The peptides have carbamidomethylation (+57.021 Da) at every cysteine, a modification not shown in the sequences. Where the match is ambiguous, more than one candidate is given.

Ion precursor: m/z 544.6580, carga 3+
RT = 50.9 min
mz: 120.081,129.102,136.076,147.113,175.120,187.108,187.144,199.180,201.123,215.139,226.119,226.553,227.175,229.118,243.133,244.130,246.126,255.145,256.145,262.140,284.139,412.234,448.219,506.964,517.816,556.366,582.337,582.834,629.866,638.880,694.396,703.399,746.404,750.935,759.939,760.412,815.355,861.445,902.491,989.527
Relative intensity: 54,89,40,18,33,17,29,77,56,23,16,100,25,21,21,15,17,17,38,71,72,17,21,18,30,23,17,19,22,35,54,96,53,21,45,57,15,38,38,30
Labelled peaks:
y1+: 175.12
y4+: 556.37
y8++: 517.82
y9++: 582.34
y10++: 638.88
y11++: 703.40
y12++: 759.94
y12+++: 506.96
b2+: 227.18
y2-NH3+: 255.15
y10-H2O++: 629.87
y11-H2O++: 694.40
y12-H2O++: 750.94
a2+: 199.18
y9++ isotope: 582.83
Top candidate: ILEIEHLLDRKPR - 99%
Calculated mass: 1630.9519 Da | Precursor mass error: +0.2 ppm | Intensity explained: 36% | Bonds covered: 7 of 12 | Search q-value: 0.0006 | Protein: Sn-glycerol-3-phosphate ABC transporter ATP-binding protein UgpC (CBS1_00715, A0ABX5QPL4) | Protein positions: 121-133 | Organism: Fervidobacterium changbaicum
Apparently also in the isolation window: VSGVSEELLR, charge 2, m/z 544.80; its peaks: b2+ 187.11, b3+ 244.13, y6+ 746.40, y8+ 902.49, y9+ 989.53

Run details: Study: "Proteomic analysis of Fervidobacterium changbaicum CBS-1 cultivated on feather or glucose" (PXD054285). This sample is of Fervidobacterium changbaicum origin. Conditions of this sample: strain: CBS-1; genome: CP026721. The proteins were cleaved with trypsin. Which instrument? Orbitrap Exploris 480.